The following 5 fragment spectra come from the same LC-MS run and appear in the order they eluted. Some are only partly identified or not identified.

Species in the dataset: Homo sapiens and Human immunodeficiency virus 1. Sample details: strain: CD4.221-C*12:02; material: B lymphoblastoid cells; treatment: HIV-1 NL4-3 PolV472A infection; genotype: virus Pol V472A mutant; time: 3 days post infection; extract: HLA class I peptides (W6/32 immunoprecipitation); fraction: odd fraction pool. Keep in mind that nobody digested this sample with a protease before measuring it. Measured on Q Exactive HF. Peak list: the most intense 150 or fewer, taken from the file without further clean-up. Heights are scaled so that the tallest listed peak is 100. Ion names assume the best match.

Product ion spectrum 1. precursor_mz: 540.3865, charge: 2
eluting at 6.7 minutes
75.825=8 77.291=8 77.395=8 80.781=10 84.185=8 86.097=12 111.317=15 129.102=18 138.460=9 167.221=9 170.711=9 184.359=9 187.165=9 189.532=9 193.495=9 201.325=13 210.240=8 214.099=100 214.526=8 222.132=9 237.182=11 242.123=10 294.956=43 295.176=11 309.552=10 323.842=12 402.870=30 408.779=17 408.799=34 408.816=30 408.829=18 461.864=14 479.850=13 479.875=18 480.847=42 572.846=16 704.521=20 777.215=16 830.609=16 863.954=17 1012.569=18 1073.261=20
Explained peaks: no ion series assigned
What it could be: unknown

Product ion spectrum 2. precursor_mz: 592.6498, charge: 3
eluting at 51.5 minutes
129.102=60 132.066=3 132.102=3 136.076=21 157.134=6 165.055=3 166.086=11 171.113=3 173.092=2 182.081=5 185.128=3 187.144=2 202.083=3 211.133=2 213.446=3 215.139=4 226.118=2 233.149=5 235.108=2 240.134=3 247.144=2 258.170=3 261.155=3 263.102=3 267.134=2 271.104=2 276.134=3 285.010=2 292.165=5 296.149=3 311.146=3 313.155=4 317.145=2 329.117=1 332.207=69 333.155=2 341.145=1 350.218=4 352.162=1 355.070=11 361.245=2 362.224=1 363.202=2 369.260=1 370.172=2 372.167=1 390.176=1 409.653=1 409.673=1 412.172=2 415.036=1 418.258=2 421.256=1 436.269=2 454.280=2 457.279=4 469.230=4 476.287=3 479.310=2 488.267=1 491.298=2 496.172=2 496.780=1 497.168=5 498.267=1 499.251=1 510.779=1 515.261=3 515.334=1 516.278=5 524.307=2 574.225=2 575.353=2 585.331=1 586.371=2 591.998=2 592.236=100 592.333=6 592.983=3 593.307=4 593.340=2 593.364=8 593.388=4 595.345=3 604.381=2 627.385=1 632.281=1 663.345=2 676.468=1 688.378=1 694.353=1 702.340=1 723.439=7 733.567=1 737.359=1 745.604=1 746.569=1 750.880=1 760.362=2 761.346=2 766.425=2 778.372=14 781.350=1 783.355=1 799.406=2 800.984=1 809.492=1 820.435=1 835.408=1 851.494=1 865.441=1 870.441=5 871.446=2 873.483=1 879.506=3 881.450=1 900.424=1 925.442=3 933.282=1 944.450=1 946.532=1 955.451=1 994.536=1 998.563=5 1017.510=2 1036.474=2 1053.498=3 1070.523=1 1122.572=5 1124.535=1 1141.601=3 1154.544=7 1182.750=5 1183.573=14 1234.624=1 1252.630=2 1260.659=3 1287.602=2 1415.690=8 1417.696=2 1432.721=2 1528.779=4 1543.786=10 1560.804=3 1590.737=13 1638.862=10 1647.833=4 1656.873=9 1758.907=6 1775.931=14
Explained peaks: no ion series assigned
What it could be: none found

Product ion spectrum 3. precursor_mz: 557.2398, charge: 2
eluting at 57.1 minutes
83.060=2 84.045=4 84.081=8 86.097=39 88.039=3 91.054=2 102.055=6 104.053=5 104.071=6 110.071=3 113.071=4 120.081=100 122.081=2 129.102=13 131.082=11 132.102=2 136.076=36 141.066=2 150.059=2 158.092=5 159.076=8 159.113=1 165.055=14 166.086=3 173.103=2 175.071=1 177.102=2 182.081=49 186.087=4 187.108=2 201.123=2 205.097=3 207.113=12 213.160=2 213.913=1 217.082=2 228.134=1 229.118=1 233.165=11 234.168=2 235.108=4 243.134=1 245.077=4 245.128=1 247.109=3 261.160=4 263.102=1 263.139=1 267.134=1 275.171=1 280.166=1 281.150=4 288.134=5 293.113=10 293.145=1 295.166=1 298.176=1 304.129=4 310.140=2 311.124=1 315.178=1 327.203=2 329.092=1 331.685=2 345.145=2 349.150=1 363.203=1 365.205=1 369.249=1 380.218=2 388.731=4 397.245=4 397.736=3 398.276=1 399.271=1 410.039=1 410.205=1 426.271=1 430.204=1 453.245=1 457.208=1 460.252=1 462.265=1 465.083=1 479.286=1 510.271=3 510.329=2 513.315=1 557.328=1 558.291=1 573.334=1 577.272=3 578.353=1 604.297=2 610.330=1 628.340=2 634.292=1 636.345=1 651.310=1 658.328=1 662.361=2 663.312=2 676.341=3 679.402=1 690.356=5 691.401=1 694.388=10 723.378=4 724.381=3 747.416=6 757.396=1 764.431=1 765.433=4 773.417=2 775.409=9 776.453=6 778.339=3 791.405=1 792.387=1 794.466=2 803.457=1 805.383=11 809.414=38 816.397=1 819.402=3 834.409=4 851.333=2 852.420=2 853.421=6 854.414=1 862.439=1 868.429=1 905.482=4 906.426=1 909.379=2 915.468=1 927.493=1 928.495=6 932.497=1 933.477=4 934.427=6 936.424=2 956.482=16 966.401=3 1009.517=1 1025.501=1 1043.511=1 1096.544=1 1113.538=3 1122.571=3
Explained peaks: 150.059: y1 +M, 263.139: y2 +I, 663.312: y5 +DRE, 778.339: y6 +D, 909.379: y7 +M, 966.401: y8 +G, 205.097: b2 +FG, 851.333: b7, 177.102: a2, 84.045: immonium E-H2O, 86.097: immonium L/I, 88.039: immonium D, 102.055: immonium E, 104.053: immonium M, 120.081: immonium F
What it could be:
  FGMDDREIM (65%)
  other (35%)

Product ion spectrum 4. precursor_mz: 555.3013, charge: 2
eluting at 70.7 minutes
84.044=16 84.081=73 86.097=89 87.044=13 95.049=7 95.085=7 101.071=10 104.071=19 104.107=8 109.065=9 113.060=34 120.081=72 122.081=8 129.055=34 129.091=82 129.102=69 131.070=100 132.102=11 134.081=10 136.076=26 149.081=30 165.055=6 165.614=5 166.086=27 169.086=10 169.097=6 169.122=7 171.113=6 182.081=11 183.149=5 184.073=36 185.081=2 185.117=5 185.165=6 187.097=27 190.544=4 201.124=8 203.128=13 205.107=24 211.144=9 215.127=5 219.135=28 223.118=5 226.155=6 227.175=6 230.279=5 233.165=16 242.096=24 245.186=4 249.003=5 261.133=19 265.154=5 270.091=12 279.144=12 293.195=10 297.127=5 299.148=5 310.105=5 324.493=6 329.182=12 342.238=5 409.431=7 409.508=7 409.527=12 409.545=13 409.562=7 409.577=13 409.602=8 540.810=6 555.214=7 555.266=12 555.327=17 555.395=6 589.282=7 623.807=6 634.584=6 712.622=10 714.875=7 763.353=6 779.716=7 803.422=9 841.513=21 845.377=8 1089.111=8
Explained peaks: no ion series assigned
What it could be: unassigned

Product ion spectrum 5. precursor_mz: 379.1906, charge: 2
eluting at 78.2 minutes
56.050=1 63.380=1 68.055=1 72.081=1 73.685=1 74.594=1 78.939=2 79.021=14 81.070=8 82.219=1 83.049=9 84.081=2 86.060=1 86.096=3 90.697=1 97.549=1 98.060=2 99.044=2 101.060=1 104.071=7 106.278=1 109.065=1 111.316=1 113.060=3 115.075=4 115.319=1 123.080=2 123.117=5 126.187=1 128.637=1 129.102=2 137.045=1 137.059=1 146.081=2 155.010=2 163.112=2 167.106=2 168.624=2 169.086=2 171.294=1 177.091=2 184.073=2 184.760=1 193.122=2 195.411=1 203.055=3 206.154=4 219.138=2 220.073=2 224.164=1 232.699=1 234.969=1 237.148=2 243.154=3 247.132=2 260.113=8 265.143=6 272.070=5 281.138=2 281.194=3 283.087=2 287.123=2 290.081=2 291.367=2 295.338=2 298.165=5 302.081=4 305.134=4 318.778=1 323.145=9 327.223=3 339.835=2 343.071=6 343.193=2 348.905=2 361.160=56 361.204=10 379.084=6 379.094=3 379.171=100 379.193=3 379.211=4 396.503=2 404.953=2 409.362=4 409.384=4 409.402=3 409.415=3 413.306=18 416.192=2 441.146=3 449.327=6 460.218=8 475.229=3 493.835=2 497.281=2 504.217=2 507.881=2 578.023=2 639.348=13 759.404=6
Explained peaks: no ion series assigned
What it could be: no reliable match